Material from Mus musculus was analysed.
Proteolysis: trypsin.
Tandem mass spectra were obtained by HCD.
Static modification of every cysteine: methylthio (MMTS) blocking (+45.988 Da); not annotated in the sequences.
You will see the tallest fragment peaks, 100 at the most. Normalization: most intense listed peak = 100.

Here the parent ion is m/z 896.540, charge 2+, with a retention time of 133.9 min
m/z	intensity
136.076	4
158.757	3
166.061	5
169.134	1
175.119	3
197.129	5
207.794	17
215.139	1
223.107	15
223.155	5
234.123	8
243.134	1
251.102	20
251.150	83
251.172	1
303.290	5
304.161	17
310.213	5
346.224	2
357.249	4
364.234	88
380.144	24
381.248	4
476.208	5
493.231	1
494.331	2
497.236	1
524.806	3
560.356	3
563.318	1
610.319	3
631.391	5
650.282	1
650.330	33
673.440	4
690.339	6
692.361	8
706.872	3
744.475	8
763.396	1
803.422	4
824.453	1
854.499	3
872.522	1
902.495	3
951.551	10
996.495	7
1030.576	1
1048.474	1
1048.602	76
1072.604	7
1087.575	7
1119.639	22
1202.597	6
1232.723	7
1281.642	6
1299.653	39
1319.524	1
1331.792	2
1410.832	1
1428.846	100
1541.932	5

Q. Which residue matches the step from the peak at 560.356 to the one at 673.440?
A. That is a gap of 113.084, so it matches leucine or isoleucine (L/I) (residue mass 113.084).

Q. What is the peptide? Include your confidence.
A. LHIPVIAPPPSLAEPLK
Confidence: 0.99
Also possible: nothing close

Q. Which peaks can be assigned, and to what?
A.
| m/z | ion |
|---|---|
| 357.249 | y3 |
| 854.499 | y8 |
| 951.551 | y9 |
| 1048.602 | y10 |
| 524.806 | y10++ |
| 1119.639 | y11 |
| 1232.723 | y12 |
| 1331.792 | y13 |
| 1428.846 | y14 |
| 1541.932 | y15 |
| 251.150 | b2 |
| 364.234 | b3 |
| 560.356 | b5 |
| 673.440 | b6 |
| 744.475 | b7 |
| 1410.832 | y14-H2O |
| 346.224 | b3-H2O |
| 223.155 | a2 |
| 169.134 | int PV-CO |
| 197.129 | int PV |
| 310.213 | int IPV |
| 381.248 | int PVIA |
| 563.318 | int PPPSLA |

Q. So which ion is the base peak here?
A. m/z 1428.846: y14, the last 14 residues (PVIAPPPSLAEPLK), charge 1+.

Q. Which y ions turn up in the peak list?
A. y3, y8, y9, y10, y11, y12, y13, y14 and y15.

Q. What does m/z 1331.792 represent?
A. The peak at m/z 1331.792 is y13: the last 13 residues (VIAPPPSLAEPLK), charge 1+.